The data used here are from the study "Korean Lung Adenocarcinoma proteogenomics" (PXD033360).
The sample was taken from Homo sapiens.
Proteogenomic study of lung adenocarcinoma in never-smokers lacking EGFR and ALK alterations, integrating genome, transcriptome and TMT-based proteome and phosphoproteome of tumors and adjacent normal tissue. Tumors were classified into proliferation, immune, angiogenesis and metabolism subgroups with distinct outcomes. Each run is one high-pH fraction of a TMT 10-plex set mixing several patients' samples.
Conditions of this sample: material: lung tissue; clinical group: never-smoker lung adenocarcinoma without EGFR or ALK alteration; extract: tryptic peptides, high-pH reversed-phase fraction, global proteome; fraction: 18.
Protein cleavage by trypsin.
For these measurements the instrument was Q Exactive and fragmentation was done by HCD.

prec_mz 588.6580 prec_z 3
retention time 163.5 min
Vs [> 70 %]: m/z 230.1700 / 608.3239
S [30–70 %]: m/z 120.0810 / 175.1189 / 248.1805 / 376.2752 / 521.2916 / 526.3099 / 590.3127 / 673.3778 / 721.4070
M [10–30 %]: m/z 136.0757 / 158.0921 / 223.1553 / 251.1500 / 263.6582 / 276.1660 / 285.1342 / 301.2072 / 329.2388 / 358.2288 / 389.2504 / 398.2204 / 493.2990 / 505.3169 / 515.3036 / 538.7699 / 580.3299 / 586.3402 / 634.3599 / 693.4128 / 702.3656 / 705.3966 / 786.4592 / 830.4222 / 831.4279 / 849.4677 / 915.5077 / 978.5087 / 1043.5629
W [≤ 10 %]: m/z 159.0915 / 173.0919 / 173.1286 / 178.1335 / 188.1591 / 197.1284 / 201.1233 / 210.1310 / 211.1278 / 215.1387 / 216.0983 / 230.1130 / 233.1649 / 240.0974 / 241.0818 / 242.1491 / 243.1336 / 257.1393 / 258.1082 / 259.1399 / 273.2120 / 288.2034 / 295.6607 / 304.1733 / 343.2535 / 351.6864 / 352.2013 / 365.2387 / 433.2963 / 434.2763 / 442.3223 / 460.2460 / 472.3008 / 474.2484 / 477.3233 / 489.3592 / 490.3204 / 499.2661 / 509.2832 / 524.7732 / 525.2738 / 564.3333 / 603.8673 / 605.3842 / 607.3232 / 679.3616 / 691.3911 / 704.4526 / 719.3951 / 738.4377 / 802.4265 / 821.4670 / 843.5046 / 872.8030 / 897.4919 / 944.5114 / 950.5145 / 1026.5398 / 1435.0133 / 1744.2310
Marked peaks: immonium F at 120.08, immonium Y at 136.08, y_1-NH3 at 158.09, int(SL-CO) at 173.13, y_1 at 175.12, int(LT-H2O) at 197.13, int(SL) at 201.12, int(LT) at 215.14, int(HL-CO) at 223.16, int(QE-CO) at 230.11, intact tag at 230.17, int(QE-H2O) at 240.10, int(LQ) at 242.15, int(EL) at 243.13, int(HL) at 251.15, int(FH-CO) at 257.14, int(QE) at 258.11, y_2-NH3 at 259.14, y_4^2 at 263.66, a_1 at 273.21, y_2 at 276.17, int(FH) at 285.13, b_1 at 301.21, b_2 at 358.23, y_3 at 389.25, int(LFH) at 398.22, a_3 at 493.30, int(FHLT) at 499.27, y_4-NH3 at 509.28, b_3 at 521.29, y_4 at 526.31, a_4 at 580.33, b_4-H2O at 590.31, b_4 at 608.32, y_5 at 673.38, b_10-H2O^2 at 679.36, a_5 at 693.41, b_5 at 721.41, y_6 at 786.46, a_6 at 821.47, b_6 at 849.47, y_7-H2O at 897.49, y_7 at 915.51, a_7 at 950.51, b_7 at 978.51, y_8-NH3 at 1026.54, y_8 at 1043.56
Peptide matches:
1. [+229.1629]-AGYSLQELFHLTR, probability 0.99
Modifications: a TMT 6/10/11-plex tag on the N-terminus
Molecular formula: C78[13C]4H127N20[15N]O22
Calculated monoisotopic mass: 1762.9569 Da
Error: -2.7 ppm
Intensity explained: 69%
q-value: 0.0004
Protein: RNA polymerase II-associated protein 1 (RPAP1, Q9BWH6)
Location: 388-400
Residues the ladder does not order: none